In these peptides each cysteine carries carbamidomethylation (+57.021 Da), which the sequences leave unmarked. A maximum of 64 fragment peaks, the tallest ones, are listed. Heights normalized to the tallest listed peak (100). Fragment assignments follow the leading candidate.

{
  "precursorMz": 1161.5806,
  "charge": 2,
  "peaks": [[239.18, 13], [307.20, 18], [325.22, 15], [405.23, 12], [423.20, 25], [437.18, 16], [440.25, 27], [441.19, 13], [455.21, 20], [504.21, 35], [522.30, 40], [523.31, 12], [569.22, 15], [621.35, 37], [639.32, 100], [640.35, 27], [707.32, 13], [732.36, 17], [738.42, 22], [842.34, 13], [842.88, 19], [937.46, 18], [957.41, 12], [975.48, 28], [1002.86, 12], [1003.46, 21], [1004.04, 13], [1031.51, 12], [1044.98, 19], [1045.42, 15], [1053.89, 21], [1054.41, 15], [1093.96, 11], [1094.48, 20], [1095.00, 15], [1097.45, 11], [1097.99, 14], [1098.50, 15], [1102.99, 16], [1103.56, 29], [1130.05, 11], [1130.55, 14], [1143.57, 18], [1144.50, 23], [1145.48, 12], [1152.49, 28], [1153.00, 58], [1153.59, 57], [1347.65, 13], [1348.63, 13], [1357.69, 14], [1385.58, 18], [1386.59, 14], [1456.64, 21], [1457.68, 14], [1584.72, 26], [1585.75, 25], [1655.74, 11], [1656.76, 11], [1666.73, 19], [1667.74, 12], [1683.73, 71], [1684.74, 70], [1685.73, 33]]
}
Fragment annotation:
y4 455.21
y6 639.32
y7 738.42
y9 937.46
y12 1347.65
y19²⁺ 1097.45
b3 325.22
b4 440.25
b5 569.22
b6 732.36
b8 975.48
b11 1385.58
b12 1456.64
b13 1584.72
b14 1683.73
b19²⁺ 1102.99
y4-H2O 437.18
y6-H2O 621.35
b3-H2O 307.20
b4-NH3 423.20
b8-H2O 957.41
b14-NH3 1666.73
b7-H2O or b14²⁺ 842.34
p-H2O²⁺ 1152.49
y6 13C 640.35
y12 13C 1348.63
b11 13C 1386.59
b12 13C 1457.68
b13 13C 1585.75
b14-NH3 13C 1667.74
b14 13C 1684.74
Putative IDs:
  KPVDEYKDCHLAQVPSHTVV 0.99
Elemental formula: C102H160N28O32S; Monoisotopic mass: 2321.1474 Da; Mass error: -0.3 ppm; Observed mass: 2321.147 Da

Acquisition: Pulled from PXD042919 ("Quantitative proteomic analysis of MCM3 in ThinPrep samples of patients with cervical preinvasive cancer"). The sample was taken from Homo sapiens. Sample conditions: material: cervical cytology cells (ThinPrep liquid-based sample); method: Orbitrap Fusion Lumos, DDA. The sample was digested using trypsin. The fragment scans are low resolution (about ±0.5 m/z).